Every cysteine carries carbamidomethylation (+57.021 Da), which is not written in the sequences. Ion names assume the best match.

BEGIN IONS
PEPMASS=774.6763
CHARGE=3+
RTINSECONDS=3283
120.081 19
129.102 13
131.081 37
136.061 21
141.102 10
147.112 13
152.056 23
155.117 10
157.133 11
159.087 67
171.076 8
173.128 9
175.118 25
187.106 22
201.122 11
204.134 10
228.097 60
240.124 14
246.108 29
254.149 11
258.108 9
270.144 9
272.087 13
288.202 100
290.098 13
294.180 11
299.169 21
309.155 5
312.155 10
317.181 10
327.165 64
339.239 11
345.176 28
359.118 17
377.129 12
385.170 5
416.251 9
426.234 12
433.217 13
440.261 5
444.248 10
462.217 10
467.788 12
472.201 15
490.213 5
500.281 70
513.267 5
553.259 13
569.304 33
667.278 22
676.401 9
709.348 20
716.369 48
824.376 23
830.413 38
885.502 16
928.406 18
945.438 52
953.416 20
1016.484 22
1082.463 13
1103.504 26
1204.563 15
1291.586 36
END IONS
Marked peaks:
  175.118 y(1)
  288.202 y(2)
  500.281 y(4)
  667.278 y(5)
  1082.463 y(20)^2
  246.108 b(3)
  345.176 b(4)
  444.248 b(5)
  569.304 y(5)-H3PO4
  716.369 y(6)-H3PO4
  830.413 y(7)-H3PO4
  945.438 y(8)-H3PO4
  1016.484 y(9)-H3PO4
  1204.563 y(11)-H3PO4
  1291.586 y(12)-H3PO4
  228.097 b(3)-H2O
  327.165 b(4)-H2O
  426.234 b(5)-H2O
  513.267 b(6)-H2O
  131.081 a(2)
  317.181 a(4)
  416.251 a(5)
  173.128 int. SI-CO
  187.106 int. SV
  201.122 int. SI
  272.087 int. SSD-H2O
  290.098 int. SSD
  377.129 int. SSDS
  120.081 imm F
Peptide call: SASVVSSDSISTSADNFS(ph)PDLR
Probability correct: 99%
Mods: phosphorylation on S18 | Molecular formula: C92H149N26O42P | Calculated monoisotopic mass: 2321.0060 Da | Explained intensity: 62% | Backbone bonds with an ion: 8 of 21 | Protein match: Phosphatidylinositol-3,5-bisphosphate 3-phosphatase MTMR2 (MTMR2, Q13614) | Protein positions: 41-62 | Organism: Homo sapiens

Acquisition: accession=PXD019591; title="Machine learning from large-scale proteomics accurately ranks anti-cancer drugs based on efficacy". organism=Homo sapiens. Experimental condition: material: cancer cell line. The peptides result from digestion with trypsin. Instrument of acquisition: Q Exactive Plus.